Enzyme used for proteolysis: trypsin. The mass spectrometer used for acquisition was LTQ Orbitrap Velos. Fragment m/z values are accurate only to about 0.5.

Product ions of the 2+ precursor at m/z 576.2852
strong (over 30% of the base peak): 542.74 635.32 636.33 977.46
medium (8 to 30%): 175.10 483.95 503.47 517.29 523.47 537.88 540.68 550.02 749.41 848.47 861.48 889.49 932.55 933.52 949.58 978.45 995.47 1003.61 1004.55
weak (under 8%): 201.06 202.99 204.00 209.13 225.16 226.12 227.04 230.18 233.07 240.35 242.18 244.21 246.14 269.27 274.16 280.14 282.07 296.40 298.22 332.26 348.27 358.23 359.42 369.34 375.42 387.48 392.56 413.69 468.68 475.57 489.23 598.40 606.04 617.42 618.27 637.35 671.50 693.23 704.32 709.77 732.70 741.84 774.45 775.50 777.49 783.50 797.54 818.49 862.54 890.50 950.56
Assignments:
y5 635.32
y8 +ASR 949.58
b2 +MA 202.99
b3 +A 274.16
b5 +SR 517.29
b7 +PY 777.49
b8 +A 848.47
b9 +E 977.46
y3-NH3 358.23
y5-H2O 617.42
y5-NH3 618.27
y6-NH3 774.45
y7-NH3 861.48
y8-NH3 932.55
y9-NH3 1003.61
a3 246.14
a7 749.41
y1 or a2 175.10
y5+i 636.33
y7-NH3+i 862.54
y8-NH3+i 933.52
y8+i 950.56
b9+i 978.45
y9-NH3+i 1004.55
Hits: {"MAASRPYAER": 0.99}
Modifications: none | Calculated mass: 1150.5553 Da | Mass error: +0.5 ppm | Share of listed intensity explained: 58% | Bonds covered: 6 of 9 | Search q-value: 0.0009 | Stretches of unproven order: M1-A2, S4-R5, P6-Y7